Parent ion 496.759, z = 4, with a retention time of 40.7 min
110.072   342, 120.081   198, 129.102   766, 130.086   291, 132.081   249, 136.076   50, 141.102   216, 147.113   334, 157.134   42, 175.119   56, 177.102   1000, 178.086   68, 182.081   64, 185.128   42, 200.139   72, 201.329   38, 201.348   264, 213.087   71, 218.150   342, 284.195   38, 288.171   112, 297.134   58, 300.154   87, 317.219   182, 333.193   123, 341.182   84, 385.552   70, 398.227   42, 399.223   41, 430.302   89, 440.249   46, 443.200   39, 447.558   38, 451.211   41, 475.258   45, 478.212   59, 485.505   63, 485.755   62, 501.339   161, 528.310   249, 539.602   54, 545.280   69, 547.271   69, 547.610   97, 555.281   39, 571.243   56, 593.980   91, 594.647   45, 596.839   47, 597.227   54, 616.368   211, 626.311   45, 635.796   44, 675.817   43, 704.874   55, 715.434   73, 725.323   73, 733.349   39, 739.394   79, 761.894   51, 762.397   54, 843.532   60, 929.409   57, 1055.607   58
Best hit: [+57.0215]-FKENSEHPDKVDALVAK, probability 0.80
Observed mass: 1983.007 Da
Peak assignments: 110.07 = imm H, 120.08 = imm F, 129.10 = y1-H2O, 130.09 = y1-NH3, 147.11 = y1, 157.13 = internal-AL-CO, 177.10 = a1, 185.13 = internal-AL, 200.14 = y2-H2O, 213.09 = internal-PD, 218.15 = y2, 284.20 = internal-ALV, 300.15 = internal-DAL, 317.22 = y3, 333.19 = b2, 341.18 = internal-PDK, 398.23 = y11^3, 399.22 = internal-VDAL, 430.30 = y4, 440.25 = internal-PDKV, 501.34 = y5, 528.31 = y10^2, 555.28 = internal-PDKVD, 571.24 = b9^2, 593.98 = y16^3, 596.84 = y11^2, 616.37 = y6, 626.31 = internal-PDKVDA, 675.82 = b11-H2O^2, 704.87 = y13^2, 715.43 = y7, 733.35 = b12-H2O^2, 761.89 = y14^2, 762.40 = y14^2 M+1, 843.53 = y8, 929.41 = b7, 1055.61 = y10

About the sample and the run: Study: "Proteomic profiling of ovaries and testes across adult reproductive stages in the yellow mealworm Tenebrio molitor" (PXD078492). Sample origin: Tenebrio molitor. Sample conditions: material: ovary; time: 1 days post-eclosion. Digestion: trypsin. Instrument: Q Exactive HF; fragmentation: HCD.